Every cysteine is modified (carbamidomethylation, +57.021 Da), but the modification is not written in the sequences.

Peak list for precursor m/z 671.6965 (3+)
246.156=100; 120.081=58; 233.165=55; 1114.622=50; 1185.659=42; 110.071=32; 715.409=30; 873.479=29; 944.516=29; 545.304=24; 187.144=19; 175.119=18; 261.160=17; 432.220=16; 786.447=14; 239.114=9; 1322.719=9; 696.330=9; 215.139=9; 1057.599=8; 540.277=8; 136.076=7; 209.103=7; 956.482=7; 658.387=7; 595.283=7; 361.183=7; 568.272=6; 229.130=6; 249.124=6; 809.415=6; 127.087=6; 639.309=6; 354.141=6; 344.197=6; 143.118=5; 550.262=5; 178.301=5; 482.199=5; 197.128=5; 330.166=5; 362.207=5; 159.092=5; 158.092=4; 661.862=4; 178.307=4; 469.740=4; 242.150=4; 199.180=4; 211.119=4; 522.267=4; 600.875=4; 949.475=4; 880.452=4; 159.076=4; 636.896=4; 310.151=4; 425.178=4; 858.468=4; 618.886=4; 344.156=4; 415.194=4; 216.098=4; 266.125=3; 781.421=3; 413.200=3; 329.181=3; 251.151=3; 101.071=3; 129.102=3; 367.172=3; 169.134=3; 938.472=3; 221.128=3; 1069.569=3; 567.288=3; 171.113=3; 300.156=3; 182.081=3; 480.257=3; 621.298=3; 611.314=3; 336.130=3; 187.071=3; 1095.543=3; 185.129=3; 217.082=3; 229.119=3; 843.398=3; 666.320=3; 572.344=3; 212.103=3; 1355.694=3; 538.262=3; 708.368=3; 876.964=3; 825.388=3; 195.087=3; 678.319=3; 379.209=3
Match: IFTIDTHAGLASAGLLADAR - 99%
Mods: none
Formula: C89H145N25O28
Calculated monoisotopic mass: 2012.0691 Da
Matched intensity: 81%
Backbone bonds with an ion: 16 of 19
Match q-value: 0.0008
Source protein: Proteasome subunit alpha type (O3P69_015101, A0AAW0T3A2)
Position in protein: 67-86
Observed mass: 2012.068 Da
Peak assignments: [(110.071, "imm(H)"), (120.081, "imm(F)"), (143.118, "internal GL-CO"), (158.092, "y1-NH3"), (159.076, "internal AS"), (171.113, "internal GL"), (175.119, "y1"), (185.129, "internal LA"), (187.071, "internal AD"), (187.144, "internal TI-CO"), (197.128, "internal TI-H2O"), (209.103, "internal HA"), (211.119, "internal TH-CO"), (215.139, "internal TI"), (216.098, "internal SAG"), (217.082, "internal DT"), (221.128, "internal FT-CO"), (229.119, "internal ID"), (229.130, "y2-NH3"), (233.165, "a2"), (239.114, "internal TH"), (242.150, "internal AGL"), (246.156, "y2"), (249.124, "internal FT"), (261.160, "b2"), (266.125, "internal HAG"), (300.156, "internal LAD"), (310.151, "internal THA"), (329.181, "internal GLAS"), (330.166, "internal TID"), (336.130, "internal DTH-H2O"), (344.156, "y3-NH3"), (344.197, "b3-H2O"), (354.141, "internal DTH"), (361.183, "y3"), (362.207, "b3"), (367.172, "internal THAG"), (379.209, "internal HAGL"), (415.194, "y4-NH3"), (425.178, "internal DTHA"), (432.220, "y4"), (469.740, "b9-H2O 2+"), (545.304, "y5"), (658.387, "y6"), (661.862, "y14 2+"), (715.409, "y7"), (786.447, "y8"), (873.479, "y9"), (876.964, "y18 2+"), (938.472, "b9-H2O"), (944.516, "y10"), (956.482, "b9"), (1057.599, "y11"), (1069.569, "b10"), (1114.622, "y12"), (1185.659, "y13"), (1322.719, "y14"), (1355.694, "b14")]

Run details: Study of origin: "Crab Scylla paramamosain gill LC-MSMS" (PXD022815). The biological source of the sample is Scylla paramamosain. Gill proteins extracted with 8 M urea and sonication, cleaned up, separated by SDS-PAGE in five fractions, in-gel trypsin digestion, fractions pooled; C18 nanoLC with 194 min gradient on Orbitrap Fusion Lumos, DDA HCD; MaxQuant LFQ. Digestion protease: trypsin. The spectra come from Orbitrap Fusion Lumos, and fragmentation was by HCD.